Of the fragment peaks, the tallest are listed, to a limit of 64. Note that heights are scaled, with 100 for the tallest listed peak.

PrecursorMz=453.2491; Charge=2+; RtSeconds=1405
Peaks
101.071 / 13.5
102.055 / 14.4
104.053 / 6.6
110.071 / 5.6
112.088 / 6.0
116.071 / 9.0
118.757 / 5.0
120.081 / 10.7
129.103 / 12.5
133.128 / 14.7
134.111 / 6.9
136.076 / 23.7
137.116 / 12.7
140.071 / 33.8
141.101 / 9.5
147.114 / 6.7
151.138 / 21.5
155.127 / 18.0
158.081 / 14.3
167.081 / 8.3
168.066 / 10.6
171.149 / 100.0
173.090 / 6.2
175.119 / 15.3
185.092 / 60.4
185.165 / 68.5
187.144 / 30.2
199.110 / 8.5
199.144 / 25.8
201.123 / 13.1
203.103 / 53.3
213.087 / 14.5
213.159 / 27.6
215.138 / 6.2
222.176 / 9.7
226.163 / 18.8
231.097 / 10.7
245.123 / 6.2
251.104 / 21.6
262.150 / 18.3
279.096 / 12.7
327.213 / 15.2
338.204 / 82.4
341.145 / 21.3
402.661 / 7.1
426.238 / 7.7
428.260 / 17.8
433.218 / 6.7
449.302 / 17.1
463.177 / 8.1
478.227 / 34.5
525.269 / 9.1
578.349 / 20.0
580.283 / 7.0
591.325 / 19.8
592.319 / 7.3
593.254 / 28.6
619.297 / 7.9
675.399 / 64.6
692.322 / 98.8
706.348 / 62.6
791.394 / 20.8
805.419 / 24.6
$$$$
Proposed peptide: ETPENLAK[+4.0251]
Reliability: 0.99
Formula: C38H60[2H]4N10O15
Bonds covered: 5 of 7
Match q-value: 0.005
From protein: Phenylalanine--tRNA ligase beta subunit (FARSB, Q9NSD9)
Location: 322-329
Organism: Homo sapiens
Order not fixed by the main ion series: E1-T2, N5-L6
Peaks accounted for: 151.138 (y1); 222.176 (y2); 449.302 (y4); 578.349 (y5); 675.399 (y6); 338.204 (y6^2); 231.097 (b2); 133.128 (y1-H2O); 134.111 (y1-NH3); 213.087 (b2-H2O); 102.055 (a1); 203.103 (a2); 341.145 (internal PEN); 525.269 (internal PENLA)

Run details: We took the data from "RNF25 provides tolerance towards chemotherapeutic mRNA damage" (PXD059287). Sample species: Homo sapiens. Conditions of this sample: strain: HAP1; material: cells; dose: 5 µM; time: 4 hours; extract: diGly (ubiquitin remnant) peptide enrichment. The protease here was trypsin. Spectra were acquired by HCD fragmentation; the instrument was Q Exactive Plus.